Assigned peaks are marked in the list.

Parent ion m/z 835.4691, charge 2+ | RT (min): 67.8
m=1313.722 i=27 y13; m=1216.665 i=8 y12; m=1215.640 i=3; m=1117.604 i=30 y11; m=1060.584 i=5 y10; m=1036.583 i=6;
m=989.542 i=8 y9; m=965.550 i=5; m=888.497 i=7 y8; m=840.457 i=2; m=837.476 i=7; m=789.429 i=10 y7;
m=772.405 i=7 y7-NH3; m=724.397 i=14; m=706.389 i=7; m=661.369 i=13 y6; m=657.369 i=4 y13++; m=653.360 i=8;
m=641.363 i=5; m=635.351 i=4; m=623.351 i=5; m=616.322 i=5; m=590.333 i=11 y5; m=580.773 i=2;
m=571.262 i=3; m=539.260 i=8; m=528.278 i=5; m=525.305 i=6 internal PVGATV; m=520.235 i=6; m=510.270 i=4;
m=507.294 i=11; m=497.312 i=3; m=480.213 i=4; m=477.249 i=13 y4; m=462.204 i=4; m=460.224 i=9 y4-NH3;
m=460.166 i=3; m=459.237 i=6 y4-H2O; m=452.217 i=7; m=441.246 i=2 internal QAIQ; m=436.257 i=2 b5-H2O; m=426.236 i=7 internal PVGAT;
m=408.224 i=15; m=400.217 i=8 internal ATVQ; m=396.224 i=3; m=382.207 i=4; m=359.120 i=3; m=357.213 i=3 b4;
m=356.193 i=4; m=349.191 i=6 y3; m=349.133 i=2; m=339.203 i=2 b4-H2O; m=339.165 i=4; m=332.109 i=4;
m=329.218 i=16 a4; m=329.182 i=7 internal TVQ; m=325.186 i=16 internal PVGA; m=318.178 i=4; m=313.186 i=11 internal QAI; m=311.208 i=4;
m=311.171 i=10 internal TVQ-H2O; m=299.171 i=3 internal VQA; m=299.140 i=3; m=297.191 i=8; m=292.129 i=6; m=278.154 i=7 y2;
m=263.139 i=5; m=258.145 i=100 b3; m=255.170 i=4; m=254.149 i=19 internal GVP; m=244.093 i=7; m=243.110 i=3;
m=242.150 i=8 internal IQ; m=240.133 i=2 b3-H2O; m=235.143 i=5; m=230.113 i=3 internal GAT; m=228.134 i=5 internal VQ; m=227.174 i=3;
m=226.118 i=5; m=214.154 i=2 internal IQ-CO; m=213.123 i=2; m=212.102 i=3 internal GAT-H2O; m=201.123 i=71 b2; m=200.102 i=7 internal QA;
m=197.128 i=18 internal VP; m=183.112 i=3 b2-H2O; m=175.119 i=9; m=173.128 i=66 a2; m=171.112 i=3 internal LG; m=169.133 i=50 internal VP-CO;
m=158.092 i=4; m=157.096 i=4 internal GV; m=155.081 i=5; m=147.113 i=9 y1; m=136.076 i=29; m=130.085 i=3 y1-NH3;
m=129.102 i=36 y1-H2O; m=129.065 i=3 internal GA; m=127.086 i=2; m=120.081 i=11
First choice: SLGVPVGATVQAIQAMK (prob. 0.99)
Formula: C73H128N20O22S
Bond coverage: 15 of 16
From protein: Allophycocyanin (apcB, A0A078K4M9)
Location: 118-134
Peptide ends: one end was not made by the enzyme

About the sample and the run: Material from Phormidium rubidum A09DM was analysed. Acetone-precipitated pure phycocyanin, urea, TCEP reduction, iodoacetamide alkylation, Trypsin/Lys-C digestion; nano C18 reversed-phase LC, Q Exactive Plus data-dependent MS/MS with stepped collision energy. Sample details: strain: A09DM; material: purified phycocyanin; extract: Trypsin/Lys-C digest. Enzymatic digestion was performed using trypsin.